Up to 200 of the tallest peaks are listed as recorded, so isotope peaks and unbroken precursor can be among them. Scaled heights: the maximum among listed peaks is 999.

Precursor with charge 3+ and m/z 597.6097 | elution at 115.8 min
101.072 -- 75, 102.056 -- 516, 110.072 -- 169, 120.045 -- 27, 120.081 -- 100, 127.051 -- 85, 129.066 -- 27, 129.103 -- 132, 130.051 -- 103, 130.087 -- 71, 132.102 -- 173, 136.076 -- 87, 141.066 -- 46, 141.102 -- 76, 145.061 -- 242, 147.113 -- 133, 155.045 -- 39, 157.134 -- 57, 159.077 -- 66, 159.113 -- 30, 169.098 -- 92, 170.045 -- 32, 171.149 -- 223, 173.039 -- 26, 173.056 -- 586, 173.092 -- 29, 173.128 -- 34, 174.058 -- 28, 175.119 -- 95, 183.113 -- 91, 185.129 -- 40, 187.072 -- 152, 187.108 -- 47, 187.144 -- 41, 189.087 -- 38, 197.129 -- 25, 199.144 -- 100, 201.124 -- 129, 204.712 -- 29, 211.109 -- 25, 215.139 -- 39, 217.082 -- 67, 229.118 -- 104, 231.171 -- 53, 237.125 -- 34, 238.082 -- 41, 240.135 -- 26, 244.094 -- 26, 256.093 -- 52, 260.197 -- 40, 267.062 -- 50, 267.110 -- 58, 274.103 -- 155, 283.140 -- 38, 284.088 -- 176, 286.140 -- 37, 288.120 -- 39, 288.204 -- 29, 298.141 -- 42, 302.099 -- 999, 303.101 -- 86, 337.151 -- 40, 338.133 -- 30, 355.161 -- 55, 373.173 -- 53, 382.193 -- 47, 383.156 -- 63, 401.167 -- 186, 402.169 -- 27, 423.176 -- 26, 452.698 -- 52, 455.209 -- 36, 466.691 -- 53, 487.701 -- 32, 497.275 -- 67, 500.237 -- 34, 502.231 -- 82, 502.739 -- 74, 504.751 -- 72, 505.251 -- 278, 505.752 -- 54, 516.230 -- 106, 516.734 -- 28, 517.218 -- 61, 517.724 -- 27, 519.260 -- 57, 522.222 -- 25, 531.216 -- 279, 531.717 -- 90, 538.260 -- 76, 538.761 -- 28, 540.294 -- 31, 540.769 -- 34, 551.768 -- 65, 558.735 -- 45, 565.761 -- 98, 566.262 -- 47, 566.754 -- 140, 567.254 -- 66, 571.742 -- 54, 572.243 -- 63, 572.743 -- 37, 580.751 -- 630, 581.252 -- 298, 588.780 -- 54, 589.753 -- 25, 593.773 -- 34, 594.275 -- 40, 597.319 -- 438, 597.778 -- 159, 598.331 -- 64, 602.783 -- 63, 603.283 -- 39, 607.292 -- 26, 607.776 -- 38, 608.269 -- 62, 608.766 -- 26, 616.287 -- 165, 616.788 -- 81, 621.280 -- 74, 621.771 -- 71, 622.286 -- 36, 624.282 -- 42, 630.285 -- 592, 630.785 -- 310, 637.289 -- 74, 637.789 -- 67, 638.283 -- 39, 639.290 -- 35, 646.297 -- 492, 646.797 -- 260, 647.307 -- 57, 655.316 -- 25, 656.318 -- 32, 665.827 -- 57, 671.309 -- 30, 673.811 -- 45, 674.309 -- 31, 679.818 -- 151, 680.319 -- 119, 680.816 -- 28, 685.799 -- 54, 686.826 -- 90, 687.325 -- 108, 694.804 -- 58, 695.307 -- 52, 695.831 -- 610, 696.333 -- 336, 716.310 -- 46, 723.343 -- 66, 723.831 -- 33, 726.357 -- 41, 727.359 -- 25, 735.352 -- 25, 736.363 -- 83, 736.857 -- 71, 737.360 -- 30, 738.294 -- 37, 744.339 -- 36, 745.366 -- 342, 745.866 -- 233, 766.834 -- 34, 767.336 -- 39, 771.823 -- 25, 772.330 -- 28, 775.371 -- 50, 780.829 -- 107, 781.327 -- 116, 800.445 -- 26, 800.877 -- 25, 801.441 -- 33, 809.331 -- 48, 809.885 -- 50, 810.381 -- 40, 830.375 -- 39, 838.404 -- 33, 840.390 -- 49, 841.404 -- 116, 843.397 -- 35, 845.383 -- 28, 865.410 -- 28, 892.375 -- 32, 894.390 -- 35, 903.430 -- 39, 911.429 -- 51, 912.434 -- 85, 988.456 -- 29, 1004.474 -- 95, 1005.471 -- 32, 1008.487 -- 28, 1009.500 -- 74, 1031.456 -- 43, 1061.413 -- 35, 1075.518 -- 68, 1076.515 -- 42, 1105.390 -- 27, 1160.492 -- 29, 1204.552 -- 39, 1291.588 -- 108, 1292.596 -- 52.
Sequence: DGEVVSEATQQQHEVL + a sodium ion in place of a proton (+21.982 Da) (site open)
Match confidence: 0.90
Protein match: Desmin (DES, P17661); Protein positions: 455-470; Species: Homo sapiens
Interpreted peaks: 101.07 immonium Q; 102.06 immonium E; 110.07 immonium H; 132.10 y1; 145.06 a2; 155.05 b2-H2O; 159.08 int(GE-CO); 159.11 int(VS-CO); 169.10 int(VS-H2O); 171.15 int(VV-CO); 173.06 b2; 173.09 int(AT); 174.06 b2 13C; 187.07 int(GE); 187.11 int(VS); 189.09 int(SE-CO); 199.14 int(VV); 201.12 int(EV-CO); 211.11 int(EV-H2O); 217.08 int(SE); 229.12 int(EV); 231.17 y2; 274.10 a3; 284.09 b3-H2O; 286.14 int(GEV); 288.12 int(SEA); 302.10 b3; 303.10 b3 13C; 373.17 a4; 382.19 y3; 383.16 b4-H2O; 401.17 b4; 402.17 b4 13C; 500.24 b5; 519.26 y4; 538.26 y9^2; 538.76 y9^2 13C; 593.77 y10-H2O^2; 594.28 y10-NH3^2; 602.78 y10^2; 603.28 y10^2 13C; 630.29 y5-NH3; 637.29 y11-H2O^2; 637.79 y11-H2O^2 13C; 646.30 y11^2; 646.80 y11^2 13C; 686.83 y12-H2O^2; 687.33 y12-NH3^2; 695.83 y12^2; 696.33 y12^2 13C; 716.31 b7; 736.36 y13-H2O^2; 745.37 y13^2; 745.87 y13^2 13C; 771.82 b14-H2O^2; 772.33 b14-H2O^2 13C; 775.37 y6; 780.83 b14^2; 781.33 b14^2 13C; 800.88 y14-H2O^2; 809.89 y14^2; 810.38 y14^2 13C; 830.38 b15^2; 838.40 y15^2; 903.43 y7; 1004.47 y8; 1005.47 y8 13C; 1075.52 y9; 1076.52 y9 13C; 1204.55 y10; 1291.59 y11; 1292.60 y11 13C

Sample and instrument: The sample under study is from Homo sapiens. The sample: run type: pooled QC; method: Q Exactive HF-X, label-free data-dependent acquisition, unfractionated. The proteins underwent trypsin digestion. Peptide fragmentation: HCD.